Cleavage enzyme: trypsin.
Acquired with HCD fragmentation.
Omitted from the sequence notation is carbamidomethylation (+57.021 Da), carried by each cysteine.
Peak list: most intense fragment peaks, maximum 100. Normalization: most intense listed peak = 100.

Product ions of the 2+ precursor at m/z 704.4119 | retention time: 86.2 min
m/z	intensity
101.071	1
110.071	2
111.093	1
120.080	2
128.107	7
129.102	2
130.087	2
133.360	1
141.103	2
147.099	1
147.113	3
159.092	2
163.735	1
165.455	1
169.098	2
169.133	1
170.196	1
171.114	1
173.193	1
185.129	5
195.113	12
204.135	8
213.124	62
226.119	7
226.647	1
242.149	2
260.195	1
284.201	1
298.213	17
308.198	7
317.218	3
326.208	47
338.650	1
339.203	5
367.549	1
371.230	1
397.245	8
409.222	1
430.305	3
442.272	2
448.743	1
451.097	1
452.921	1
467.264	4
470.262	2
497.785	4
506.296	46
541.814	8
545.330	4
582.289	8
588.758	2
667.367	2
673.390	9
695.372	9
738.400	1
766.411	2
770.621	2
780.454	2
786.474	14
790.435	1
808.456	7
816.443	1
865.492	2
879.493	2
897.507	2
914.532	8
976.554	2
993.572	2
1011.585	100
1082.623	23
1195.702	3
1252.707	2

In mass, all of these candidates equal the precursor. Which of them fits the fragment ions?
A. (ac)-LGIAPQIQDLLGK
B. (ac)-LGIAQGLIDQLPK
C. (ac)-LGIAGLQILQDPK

Answer: A, (ac)-LGIAPQIQDLLGK. Matched b and y ion counts: 16 for A, 11 for B and 10 for C.

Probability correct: 0.99
Ion assignments: 1011.585 y9, 213.124 b2, 326.208 b3, 506.296 y9++, 1082.623 y10, 298.213 a3, 786.474 y7, 195.113 b2-H2O, 695.372 internal PQIQDL, 673.390 y6, 397.245 b4, 204.135 y2, 541.814 y10++, 582.289 internal PQIQD, 914.532 y8, 128.107 a1, 226.119 internal PQ, 308.198 b3-H2O, 339.203 internal PQI, 185.129 a2, 497.785 y9-NH3++, 545.330 y5, 467.264 internal PQIQ, 147.113 y1, 430.305 y4, 317.218 y3, 1195.702 y11, 993.572 y9-H2O, 129.102 y1-H2O, 897.507 y8-NH3, 130.087 y1-NH3, 141.103 internal AP-CO, 470.262 internal IQDL, 242.149 internal QI, 169.098 internal AP, 101.071 immonium Q, 171.114 internal GI